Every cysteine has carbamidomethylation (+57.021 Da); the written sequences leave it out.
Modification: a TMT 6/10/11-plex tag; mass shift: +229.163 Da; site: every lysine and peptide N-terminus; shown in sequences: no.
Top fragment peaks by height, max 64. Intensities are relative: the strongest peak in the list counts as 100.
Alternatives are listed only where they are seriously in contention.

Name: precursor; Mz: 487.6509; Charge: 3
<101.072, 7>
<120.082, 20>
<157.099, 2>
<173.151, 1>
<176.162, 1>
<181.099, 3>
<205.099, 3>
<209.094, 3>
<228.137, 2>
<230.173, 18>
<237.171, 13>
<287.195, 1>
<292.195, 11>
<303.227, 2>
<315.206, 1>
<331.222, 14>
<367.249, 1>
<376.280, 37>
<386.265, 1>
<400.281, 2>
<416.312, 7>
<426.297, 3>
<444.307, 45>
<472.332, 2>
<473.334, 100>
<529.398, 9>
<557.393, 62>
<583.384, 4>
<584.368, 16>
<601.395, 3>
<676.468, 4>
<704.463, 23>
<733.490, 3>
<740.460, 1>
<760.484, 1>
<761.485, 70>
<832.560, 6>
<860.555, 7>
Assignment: TLIFGVQPK - very high, 99%
Mods: only the fixed ones
Molecular formula: C64[13C]8H119N13[15N]2O16
Calculated mass: 1459.9168 Da
Error: +9.6 ppm
Backbone bonds with an ion: 8 of 8
Explained peaks:
y2 473.334
b5 761.485
b3 557.393
b2 444.307
y1 376.280
b4 704.463
immonium F 120.082
cleaved tag 230.173
y3-17 584.368
b1 331.222
y2(2+) 237.171
a3 529.398
b6 860.555
a2 416.312
immonium Q 101.072
a6 832.560
y3-18 583.384
a4 676.468
y3 601.395
b2-18 426.297
int. FG 205.099
a5 733.490
int. GV 157.099
a1 303.227
int. VQ 228.137
y5-17 740.460

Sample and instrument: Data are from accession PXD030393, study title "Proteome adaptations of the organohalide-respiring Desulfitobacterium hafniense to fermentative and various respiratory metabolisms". Source species: Desulfitobacterium hafniense DCB-2. Sample details: strain: DCB-2; material: cells; extract: OFF-Gel peptide fraction; fraction: 12. The sample was digested using trypsin. Fragment spectra were generated by HCD and measured on Orbitrap Fusion Lumos.